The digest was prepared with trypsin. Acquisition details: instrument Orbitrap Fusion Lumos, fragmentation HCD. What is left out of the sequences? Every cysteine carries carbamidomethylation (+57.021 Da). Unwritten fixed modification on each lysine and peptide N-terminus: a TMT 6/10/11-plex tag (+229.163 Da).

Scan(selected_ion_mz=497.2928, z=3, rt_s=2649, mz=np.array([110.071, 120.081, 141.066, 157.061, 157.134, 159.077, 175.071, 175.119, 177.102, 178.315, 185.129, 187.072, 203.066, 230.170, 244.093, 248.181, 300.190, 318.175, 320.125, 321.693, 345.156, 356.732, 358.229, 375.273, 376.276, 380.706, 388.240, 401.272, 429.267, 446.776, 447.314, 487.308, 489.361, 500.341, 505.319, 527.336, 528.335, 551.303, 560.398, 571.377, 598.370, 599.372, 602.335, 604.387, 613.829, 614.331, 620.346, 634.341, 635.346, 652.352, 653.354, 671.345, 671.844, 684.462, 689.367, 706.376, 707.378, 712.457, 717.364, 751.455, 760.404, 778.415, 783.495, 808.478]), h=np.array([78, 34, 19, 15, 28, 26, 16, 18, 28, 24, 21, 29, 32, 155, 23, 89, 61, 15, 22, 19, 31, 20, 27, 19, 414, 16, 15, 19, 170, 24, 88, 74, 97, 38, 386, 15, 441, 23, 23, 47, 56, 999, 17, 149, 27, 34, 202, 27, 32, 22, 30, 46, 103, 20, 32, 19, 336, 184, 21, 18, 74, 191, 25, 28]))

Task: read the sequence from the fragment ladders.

Precursor: m/z 497.2928; charge: 3+; neutral mass: 1488.857 Da.

y series, read from the C-terminus, starting from water plus a proton (19.018):
y1 376.276: +357.258 = K(+229.16)
y2 505.319: +129.043 = E
y3 620.346: +115.027 = D
y4 707.378: +87.032 = S
y5 778.415: +71.037 = A
Final y -> MH+: 711.45 = a stretch that the mass alone does not identify

The b ions, taken from the N-terminus, build up from a proton (1.007):
b? 358.229: +357.222 = maybe Q, or A + G, after taking off the terminal +229.16; order not shown
b? 429.267: +71.038 = A
b? 528.335: +99.068 = V
b? 599.372: +71.037 = A
b? 712.457: +113.085 = L/I
b? 783.495: +71.038 = A

These steps get as far as [gap 357.222]AVALASDEK, leaving the gaps open. Read L as L or I.

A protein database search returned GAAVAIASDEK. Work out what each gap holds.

357.222: [TMT6plex]-GA, 357.222 by calculation
The peptide's calculated mass is 1488.855 Da.

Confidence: 99%
Peak labels: b5 599.37 | b4 528.34 | y1 376.28 | y2 505.32 | y4 707.38 | y3 620.35 | y5 778.42 | b6 712.46 | b3 429.27 | intact tag 230.17 | y5-H2O 760.40 | y2-H2O 487.31 | a5 571.38 | a4 500.34 | y4-H2O 689.37 | int. SD 203.07 | int. AI-CO 157.13 | b2 358.23 | int. AS 159.08 | b7 783.50 | int. AI 185.13 | a6 684.46 | a3 401.27 | int. AS-H2O 141.07 | y3-H2O 602.34 | int. SD-CO 175.07 | y5-H2O^2 380.71